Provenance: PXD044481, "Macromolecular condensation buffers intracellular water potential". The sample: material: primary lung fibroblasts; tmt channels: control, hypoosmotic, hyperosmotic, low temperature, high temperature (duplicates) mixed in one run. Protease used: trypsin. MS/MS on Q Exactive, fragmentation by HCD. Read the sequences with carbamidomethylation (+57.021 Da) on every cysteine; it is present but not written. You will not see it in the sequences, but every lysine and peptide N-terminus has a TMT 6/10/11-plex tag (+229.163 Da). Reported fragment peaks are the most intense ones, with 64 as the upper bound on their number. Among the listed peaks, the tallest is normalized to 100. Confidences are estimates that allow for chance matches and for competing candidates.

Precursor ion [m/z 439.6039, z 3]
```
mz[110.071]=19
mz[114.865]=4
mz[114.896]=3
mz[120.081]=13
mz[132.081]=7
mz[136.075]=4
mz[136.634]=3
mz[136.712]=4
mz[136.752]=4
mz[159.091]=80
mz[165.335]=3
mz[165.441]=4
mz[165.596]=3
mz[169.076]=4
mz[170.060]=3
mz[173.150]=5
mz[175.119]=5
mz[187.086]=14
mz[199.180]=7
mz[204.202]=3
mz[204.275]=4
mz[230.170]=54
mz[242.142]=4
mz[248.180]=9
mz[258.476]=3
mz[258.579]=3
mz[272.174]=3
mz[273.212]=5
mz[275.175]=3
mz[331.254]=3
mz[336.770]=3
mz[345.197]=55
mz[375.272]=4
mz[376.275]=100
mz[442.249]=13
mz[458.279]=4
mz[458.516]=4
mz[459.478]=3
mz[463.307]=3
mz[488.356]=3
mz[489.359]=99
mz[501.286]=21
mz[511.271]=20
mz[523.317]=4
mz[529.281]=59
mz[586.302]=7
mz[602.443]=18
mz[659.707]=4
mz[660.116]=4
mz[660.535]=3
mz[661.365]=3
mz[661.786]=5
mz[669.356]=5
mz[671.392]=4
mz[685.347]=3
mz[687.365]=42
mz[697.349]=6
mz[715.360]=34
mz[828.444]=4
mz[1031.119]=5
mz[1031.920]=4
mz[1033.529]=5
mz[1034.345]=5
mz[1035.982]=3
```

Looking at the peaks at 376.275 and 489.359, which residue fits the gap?
A difference of 113.084 is observed; it matches leucine or isoleucine (L/I), residue mass 113.084.

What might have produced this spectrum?
DPSWIIK (98%)

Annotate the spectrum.
imm(W) = 159.091, tag ion = 230.170, b1+ = 345.197, y1+ = 376.275, b2+ = 442.249, y2+ = 489.359, a3+ = 501.286, b3-H2O+ = 511.271, b3+ = 529.281, y3+ = 602.443, a4+ = 687.365, b4-H2O+ = 697.349, b4+ = 715.360, b5+ = 828.444

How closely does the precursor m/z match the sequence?
Theoretical m/z 439.6041; mass error -0.5 ppm.

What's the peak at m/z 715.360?
That peak, m/z 715.360, is b4+: the first 4 residues (DPSW), charge 1+.